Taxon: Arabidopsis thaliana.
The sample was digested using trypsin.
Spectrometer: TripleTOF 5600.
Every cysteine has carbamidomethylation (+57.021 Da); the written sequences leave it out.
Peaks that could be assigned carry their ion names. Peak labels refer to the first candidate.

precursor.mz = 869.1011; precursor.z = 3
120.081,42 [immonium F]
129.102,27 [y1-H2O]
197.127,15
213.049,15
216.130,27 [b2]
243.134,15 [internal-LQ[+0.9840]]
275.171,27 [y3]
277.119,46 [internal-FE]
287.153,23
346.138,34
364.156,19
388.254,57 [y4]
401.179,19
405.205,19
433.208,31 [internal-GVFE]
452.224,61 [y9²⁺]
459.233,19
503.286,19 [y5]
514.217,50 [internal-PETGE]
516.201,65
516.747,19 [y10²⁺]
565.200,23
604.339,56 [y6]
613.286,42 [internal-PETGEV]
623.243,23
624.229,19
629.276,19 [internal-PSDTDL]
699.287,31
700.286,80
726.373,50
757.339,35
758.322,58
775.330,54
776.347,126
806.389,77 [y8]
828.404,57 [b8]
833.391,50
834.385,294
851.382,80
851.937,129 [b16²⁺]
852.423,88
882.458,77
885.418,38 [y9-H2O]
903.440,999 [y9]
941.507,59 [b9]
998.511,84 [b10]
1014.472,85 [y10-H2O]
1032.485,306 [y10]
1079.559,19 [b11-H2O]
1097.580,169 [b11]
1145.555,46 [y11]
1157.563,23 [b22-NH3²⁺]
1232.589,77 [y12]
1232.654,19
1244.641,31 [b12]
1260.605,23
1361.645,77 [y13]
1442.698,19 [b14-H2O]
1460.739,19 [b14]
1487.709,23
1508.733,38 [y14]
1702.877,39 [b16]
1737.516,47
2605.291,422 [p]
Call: SKPETGEVIGVFESLQ[+0.9840]PSDTDLGAK, probability 99%
Modifications: deamidation on Q16 | Molecular formula: C113H181N27O43 | Precursor error: +0.3 ppm | Matched intensity: 70% | Bond coverage: 15 of 24 | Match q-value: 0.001 | Stretches of unproven order: S1-K2, P3-V8, S18-D19, G23-K25